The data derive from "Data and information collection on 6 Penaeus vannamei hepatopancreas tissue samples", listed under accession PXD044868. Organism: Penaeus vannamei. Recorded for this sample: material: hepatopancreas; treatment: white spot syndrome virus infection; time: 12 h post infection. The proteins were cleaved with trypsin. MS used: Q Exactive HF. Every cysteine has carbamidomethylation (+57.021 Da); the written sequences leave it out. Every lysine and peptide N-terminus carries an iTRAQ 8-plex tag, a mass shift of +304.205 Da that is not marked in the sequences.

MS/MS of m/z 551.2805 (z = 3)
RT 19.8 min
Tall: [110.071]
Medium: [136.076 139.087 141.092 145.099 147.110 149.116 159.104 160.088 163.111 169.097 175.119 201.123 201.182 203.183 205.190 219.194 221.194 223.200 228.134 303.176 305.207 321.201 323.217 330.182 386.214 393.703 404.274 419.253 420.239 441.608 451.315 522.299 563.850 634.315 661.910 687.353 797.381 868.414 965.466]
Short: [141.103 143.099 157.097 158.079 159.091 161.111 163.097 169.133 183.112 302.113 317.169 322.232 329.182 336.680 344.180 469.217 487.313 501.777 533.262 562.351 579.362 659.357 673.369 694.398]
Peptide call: NMHPAYTTEQR (confidence 0.99)
Precursor mass error: +6.4 ppm
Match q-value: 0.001
Protein: R3H-associated N-terminal domain-containing protein (C7M84_010753, A0A3R7M299)
Species: Penaeus vannamei
Observed mass: 1650.820 Da
Order taken from the database: M2-H3, T8-E9
Interpreted peaks: {"immonium H": 110.071, "immonium Y": 136.076, "y1": 175.119, "y2": 303.176, "b3²⁺": 344.180, "b1": 419.253, "int. HPAY": 469.217, "a2": 522.299, "y4": 533.262, "y5": 634.315, "a3": 659.357, "b3": 687.353, "y6": 797.381, "y7": 868.414, "y8": 965.466}